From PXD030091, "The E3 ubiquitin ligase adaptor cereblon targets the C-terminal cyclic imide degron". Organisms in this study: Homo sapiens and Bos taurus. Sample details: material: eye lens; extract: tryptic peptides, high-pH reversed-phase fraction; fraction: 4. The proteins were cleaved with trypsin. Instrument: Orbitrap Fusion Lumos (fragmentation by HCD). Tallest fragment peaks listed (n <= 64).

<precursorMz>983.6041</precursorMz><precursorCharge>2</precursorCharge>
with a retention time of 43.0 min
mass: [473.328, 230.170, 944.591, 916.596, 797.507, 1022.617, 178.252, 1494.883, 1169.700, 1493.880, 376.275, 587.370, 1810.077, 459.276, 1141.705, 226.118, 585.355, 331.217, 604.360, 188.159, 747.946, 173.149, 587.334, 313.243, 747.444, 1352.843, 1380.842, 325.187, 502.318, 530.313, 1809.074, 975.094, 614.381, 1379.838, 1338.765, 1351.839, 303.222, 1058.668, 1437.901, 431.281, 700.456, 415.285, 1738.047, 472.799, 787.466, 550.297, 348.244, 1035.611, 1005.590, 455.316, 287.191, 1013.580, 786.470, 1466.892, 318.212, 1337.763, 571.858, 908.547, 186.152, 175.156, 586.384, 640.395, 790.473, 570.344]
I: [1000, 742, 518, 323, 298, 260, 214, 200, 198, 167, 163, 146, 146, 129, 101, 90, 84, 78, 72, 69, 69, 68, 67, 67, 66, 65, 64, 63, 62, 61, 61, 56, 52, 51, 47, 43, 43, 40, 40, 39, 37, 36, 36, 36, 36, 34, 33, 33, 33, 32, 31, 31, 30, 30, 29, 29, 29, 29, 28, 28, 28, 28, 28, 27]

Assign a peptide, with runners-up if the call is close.
[TMT6plex]-TQAGK[TMT6plex]PQPLNPK[TMT6plex], probability 99%

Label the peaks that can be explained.
473.328: y2, 230.170: tag ion, 944.591: b5, 916.596: a5, 797.507: y5, 1022.617: y7, 1494.883: b10 isotope, 1169.700: b7, 1493.880: b10, 376.275: y1, 587.370: y3, 459.276: b2, 1141.705: a7, 226.118: int PQ, 585.355: b7^2, 331.217: b1, 747.946: b10^2 isotope, 587.334: b4, 747.444: b10^2, 1352.843: a9 isotope, 1380.842: b9 isotope, 325.187: int PLN, 502.318: a3, 530.313: b3, 975.094: precursor-NH3^2, 614.381: int QAGK[TMT6plex], 1379.838: b9, 1351.839: a9, 303.222: a1, 431.281: a2, 700.456: y4, 415.285: int GK[TMT6plex], 550.297: int PQPLN, 1005.590: y7-NH3, 455.316: y2-H2O, 908.547: y6-NH3, 640.395: int GK[TMT6plex]PQ, 570.344: y3-NH3

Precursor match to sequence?
Taking 983.6063 as the calculated m/z, the error equals -2.2 ppm.

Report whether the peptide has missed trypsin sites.
It has none.